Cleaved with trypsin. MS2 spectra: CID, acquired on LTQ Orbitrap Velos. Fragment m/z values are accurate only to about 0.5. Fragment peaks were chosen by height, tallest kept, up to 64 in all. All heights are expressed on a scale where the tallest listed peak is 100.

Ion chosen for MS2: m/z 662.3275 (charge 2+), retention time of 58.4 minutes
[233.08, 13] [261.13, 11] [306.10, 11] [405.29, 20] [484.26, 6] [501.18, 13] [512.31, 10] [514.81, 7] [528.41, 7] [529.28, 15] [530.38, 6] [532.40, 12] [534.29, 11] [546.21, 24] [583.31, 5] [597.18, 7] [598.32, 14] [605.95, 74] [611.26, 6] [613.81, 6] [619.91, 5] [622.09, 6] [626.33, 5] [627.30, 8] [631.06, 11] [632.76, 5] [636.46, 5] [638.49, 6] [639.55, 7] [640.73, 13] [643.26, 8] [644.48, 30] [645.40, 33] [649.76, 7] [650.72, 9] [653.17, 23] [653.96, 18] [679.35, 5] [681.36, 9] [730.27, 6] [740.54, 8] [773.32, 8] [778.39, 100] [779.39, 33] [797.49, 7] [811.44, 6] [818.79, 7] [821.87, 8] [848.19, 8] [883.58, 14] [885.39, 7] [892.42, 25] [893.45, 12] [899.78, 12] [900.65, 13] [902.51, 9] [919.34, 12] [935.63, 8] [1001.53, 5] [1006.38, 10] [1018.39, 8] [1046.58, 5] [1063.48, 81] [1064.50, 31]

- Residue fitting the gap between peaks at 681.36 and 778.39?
  Gap: 97.03 | Match: proline (P) | Residue mass: 97.05

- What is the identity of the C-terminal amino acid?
  R, that is, arginine.

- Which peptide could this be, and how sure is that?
  1. IFGNNPFEVMR | almost certain

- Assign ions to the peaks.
  a2 (233.08), b2 (261.13), y2 (306.10), y3 (405.29), b5-NH3 (529.28), b5-NH3 M+1 (530.38), y9 2+ (532.40), y4 (534.29), b5 (546.21), y10 2+ (605.95), b6-NH3 (626.33), b6 (643.26), precursor-H2O 2+ (653.17), y5 (681.36), b7-NH3 (773.32), y6 (778.39), y6 M+1 (779.39), y7 (892.42), y7 M+1 (893.45), b8 (919.34), b9-NH3 (1001.53), y8 (1006.38), b9 (1018.39), y9 (1063.48), y9 M+1 (1064.50)

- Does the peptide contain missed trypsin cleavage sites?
  No site was missed.

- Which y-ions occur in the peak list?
  y2, y3, y4, y5, y6, y7, y8, y9 and y10.